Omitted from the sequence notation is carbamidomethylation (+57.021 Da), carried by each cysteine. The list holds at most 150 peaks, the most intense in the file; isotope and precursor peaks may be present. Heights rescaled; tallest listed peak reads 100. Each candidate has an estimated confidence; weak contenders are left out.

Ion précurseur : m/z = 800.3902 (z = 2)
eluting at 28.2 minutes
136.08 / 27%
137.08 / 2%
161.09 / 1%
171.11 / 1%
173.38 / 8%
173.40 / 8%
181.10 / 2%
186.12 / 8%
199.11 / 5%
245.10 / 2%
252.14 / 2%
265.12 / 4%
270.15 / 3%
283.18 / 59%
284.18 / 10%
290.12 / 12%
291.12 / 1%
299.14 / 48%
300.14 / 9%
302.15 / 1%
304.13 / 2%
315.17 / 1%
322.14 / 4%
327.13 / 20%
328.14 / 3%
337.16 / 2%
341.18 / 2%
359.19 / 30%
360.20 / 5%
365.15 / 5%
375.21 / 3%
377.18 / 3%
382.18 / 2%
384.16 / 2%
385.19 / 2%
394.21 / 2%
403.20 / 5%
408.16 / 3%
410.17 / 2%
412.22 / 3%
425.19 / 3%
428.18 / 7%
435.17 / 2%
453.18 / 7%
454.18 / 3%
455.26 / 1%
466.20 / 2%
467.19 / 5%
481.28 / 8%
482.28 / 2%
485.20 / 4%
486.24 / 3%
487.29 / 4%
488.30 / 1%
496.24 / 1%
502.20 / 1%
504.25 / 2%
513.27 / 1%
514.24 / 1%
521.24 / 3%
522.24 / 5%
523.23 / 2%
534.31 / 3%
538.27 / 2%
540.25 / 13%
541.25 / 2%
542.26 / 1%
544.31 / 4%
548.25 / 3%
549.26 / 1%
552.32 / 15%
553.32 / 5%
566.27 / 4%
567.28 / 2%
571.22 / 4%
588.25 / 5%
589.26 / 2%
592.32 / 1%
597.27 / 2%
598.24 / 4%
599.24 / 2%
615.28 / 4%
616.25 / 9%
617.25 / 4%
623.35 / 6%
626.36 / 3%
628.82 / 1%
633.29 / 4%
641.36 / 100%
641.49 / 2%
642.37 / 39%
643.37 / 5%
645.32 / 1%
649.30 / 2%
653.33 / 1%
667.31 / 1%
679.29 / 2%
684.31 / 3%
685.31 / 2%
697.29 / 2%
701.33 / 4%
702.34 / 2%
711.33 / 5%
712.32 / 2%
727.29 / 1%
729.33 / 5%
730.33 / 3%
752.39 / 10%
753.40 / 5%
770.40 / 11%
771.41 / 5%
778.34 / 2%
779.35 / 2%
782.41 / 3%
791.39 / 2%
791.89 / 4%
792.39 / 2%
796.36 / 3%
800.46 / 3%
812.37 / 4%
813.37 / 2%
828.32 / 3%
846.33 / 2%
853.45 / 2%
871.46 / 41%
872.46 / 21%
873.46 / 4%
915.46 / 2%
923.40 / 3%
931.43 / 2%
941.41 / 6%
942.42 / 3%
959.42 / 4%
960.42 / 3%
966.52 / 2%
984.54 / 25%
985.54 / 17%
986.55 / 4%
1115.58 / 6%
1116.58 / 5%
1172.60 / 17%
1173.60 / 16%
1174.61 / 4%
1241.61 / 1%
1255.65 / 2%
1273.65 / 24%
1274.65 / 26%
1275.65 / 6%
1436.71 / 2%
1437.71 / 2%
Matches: {"YYTGMITEPGKPTAA": "99%"}
PTMs: none
Calculated monoisotopic mass: 1598.7650 Da
Mass error: +0.5 ppm
Intensity explained: 83%
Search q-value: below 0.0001
Protein: Receptor family ligand binding region (FEAC_17160, A0A0D8FU55)
Residues: 286-300
Taxon: Ferrimicrobium acidiphilum
Specificity: one end was not made by the enzyme
Order not shown by the fragments: P12-T13
Explained peaks: 136.08: imm Y | 137.08: imm Y M+1 | 161.09: y2+ | 171.11: int(PT-CO) | 181.10: int(PT-H2O) | 186.12: int(GK) | 199.11: int(PT) | 252.14: int(PTA-H2O) | 265.12: int(YT) | 270.15: int(PTA) | 283.18: int(PGK) | 284.18: int(PGK) M+1 | 290.12: int(TGM) | 291.12: int(TGM) M+1 | 299.14: a2+ | 300.14: a2+ M+1 | 302.15: int(GMI) | 304.13: int(YTG-H2O) | 322.14: int(YTG) | 327.13: b2+ | 328.14: b2+ M+1 | 341.18: y4-H2O+ | 359.19: y4+ | 360.20: y4+ M+1 | 403.20: int(TGMI) | 410.17: b3-H2O+ | 412.22: int(EPGK) | 428.18: b3+ | 453.18: int(YTGM) | 454.18: int(YTGM) M+1 | 467.19: b4-H2O+ | 481.28: int(PGKPT) | 482.28: int(PGKPT) M+1 | 485.20: b4+ | 487.29: y5+ | 488.30: y5+ M+1 | 544.31: y6+ | 552.32: int(PGKPTA) | 553.32: int(PGKPTA) M+1 | 588.25: a5+ | 589.26: a5+ M+1 | 598.24: b5-H2O+ | 599.24: b5-H2O+ M+1 | 616.25: b5+ | 617.25: b5+ M+1 | 623.35: y7-H2O+ | 628.82: y13-NH3++ | 641.36: y7+ | 642.37: y7+ M+1 | 643.37: y7+ M+2 | 701.33: a6+ | 702.34: a6+ M+1 | 711.33: b6-H2O+ | 712.32: b6-H2O+ M+1 | 729.33: b6+ | 730.33: b6+ M+1 | 752.39: y8-H2O+ | 753.40: y8-H2O+ M+1 | 770.40: y8+ | 771.41: y8+ M+1 | 791.39: p-H2O++ | 812.37: b7-H2O+ | 813.37: b7-H2O+ M+1 | 853.45: y9-H2O+ | 871.46: y9+ | 872.46: y9+ M+1 | 873.46: y9+ M+2 | 931.43: a8+ | 941.41: b8-H2O+ | 942.42: b8-H2O+ M+1 | 959.42: b8+ | 960.42: b8+ M+1 | 966.52: y10-H2O+ | 984.54: y10+ | 985.54: y10+ M+1 | 986.55: y10+ M+2 | 1115.58: y11+ | 1116.58: y11+ M+1 | 1172.60: y12+ | 1173.60: y12+ M+1 | 1174.61: y12+ M+2 | 1255.65: y13-H2O+ | 1273.65: y13+ | 1274.65: y13+ M+1 | 1275.65: y13+ M+2 | 1436.71: y14+ | 1437.71: y14+ M+1

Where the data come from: Material from Ferrimicrobium acidiphilum DSM 19497 was analysed. Experimental condition: run type: fraction series; strain: DSM 19497; material: cells; fraction: basic reverse phase fraction 09. Proteins were digested with trypsin. How were the spectra acquired? On Orbitrap Fusion, using HCD.